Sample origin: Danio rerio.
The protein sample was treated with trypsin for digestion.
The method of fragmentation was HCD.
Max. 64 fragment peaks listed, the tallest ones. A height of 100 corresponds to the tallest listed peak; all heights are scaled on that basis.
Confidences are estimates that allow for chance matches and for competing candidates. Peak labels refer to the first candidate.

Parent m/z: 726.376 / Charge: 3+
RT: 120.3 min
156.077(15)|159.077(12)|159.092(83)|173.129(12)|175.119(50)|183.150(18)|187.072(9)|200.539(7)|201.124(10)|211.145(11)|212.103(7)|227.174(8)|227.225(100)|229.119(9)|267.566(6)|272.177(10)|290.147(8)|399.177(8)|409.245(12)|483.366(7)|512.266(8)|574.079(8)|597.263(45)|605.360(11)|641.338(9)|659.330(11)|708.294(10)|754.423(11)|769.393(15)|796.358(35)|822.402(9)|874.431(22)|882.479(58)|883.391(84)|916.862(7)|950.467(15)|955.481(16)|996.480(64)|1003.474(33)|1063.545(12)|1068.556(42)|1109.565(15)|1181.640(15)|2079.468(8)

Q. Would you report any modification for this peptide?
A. No, there is none to report.

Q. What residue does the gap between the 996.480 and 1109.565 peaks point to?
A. It works out to 113.085, which fits leucine or isoleucine (L/I) (residue mass 113.084).

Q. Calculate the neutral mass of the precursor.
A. Using (m/z − 1.00728) × 3, the mass is 2176.106 Da.

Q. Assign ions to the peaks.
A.
int. SA: 159.077
immonium W: 159.092
int. LS-CO: 173.129
y1: 175.119
a2: 183.150
int. LS: 201.124
b2: 211.145
int. LL: 227.174
y2: 290.147
b4: 409.245
y5: 597.263
int. PPTLTM: 641.338
y6-NH3: 708.294
b7: 754.423
y7: 796.358
b8: 882.479
y8: 883.391
y9: 996.480
b9: 1068.556
y10: 1109.565
b10: 1181.640

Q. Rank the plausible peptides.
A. LPPTLTMQWLLSAQGSYDR 99%

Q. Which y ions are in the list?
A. y1, y2, y5, y7, y8, y9 and y10.

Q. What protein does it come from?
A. Transferrin receptor protein 1 (tfr1a, Q5MPX4), residues 643 to 661.

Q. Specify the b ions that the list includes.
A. b2, b4, b7, b8, b9 and b10.